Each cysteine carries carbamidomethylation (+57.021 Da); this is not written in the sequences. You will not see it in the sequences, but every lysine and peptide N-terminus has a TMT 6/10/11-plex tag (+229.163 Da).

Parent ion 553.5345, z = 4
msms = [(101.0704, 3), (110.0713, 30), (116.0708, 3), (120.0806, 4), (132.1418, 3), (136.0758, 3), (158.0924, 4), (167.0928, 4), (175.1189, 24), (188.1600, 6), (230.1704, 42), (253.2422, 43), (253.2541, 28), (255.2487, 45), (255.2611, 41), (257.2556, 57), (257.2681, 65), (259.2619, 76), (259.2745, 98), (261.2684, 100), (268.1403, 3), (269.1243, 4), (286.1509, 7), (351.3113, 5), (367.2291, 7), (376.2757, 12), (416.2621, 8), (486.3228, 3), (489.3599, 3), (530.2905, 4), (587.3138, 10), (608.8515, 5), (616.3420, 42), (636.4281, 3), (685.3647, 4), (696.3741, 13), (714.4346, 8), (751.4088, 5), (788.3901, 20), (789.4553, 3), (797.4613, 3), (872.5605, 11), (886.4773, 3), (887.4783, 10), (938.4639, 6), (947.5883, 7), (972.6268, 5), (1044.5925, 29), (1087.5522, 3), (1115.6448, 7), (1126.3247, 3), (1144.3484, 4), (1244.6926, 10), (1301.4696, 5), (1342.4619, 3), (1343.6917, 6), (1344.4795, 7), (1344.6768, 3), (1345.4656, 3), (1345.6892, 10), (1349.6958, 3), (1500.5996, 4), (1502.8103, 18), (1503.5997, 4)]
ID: HYGHVDCPGHADFIK
Match confidence: 0.90
Modified residues: only the fixed ones | Theoretical neutral mass: 2210.1097 Da | Error: -0.4 ppm | Share of listed intensity explained: 12% | Bond coverage: 7 of 14 | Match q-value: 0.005 | Protein: Elongation factor Tu, mitochondrial (MGAL_10B052720, A0A8B6EGY0) | Location: 116-130 | Measured neutral mass: 2210.109 Da | Stretches of unproven order: H4-D6, C7-D12
Ions assigned: 230.1704 -> cleaved tag; 110.0713 -> immonium H; 376.2757 -> y1; 587.3138 -> b3; 367.2291 -> b1; 938.4639 -> b6; 120.0806 -> immonium F; 530.2905 -> b2; 136.0758 -> immonium Y; 636.4281 -> y3; 489.3599 -> y2

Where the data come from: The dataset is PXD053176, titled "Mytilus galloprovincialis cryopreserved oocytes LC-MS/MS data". The sample was sourced from Mytilus galloprovincialis. Experimental condition: material: oocytes; multiplexed conditions: seawater control, DMSO 1.5 M, ethylene glycol 1.5 M, each cryoprotectant with flash freezing or monitored slow freezing; fraction: 4. Proteins were proteolysed with trypsin. Instrument for these spectra: LTQ Orbitrap Elite.